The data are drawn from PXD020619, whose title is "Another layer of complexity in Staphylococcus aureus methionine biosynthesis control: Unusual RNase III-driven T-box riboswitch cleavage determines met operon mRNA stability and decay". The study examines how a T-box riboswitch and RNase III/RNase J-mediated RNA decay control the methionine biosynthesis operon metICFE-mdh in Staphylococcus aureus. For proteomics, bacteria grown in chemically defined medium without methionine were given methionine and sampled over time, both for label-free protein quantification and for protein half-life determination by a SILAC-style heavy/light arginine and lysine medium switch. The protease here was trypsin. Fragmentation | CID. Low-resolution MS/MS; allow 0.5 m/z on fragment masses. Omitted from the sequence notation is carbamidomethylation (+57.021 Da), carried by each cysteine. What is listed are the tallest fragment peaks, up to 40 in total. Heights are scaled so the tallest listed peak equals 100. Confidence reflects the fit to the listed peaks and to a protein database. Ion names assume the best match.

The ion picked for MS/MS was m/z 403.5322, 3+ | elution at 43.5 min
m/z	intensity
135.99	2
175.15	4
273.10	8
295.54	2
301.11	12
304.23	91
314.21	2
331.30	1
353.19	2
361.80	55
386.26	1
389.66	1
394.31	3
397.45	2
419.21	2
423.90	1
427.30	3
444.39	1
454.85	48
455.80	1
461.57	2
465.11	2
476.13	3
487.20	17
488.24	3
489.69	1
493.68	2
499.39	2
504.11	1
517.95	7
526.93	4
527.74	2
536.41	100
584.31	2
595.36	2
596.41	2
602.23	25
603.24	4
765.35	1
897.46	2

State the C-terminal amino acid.
Arginine, R.

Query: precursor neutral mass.
That works out to 1207.575 Da: (m/z − 1.00728) × 3.

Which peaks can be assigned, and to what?
- y1, 175.15
- y4^2, 304.23
- y5^2, 361.80
- y7^2, 454.85
- y8^2, 536.41
- b2, 301.11
- b4, 487.20
- b5, 602.23
- b8^2, 517.95
- y3-NH3, 427.30
- a2, 273.10
- b4 isotope, 488.24
- b5 isotope, 603.24

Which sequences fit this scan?
HYADDYLRR
ID confidence: 0.99

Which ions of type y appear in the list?
y1, y4, y5, y7 and y8.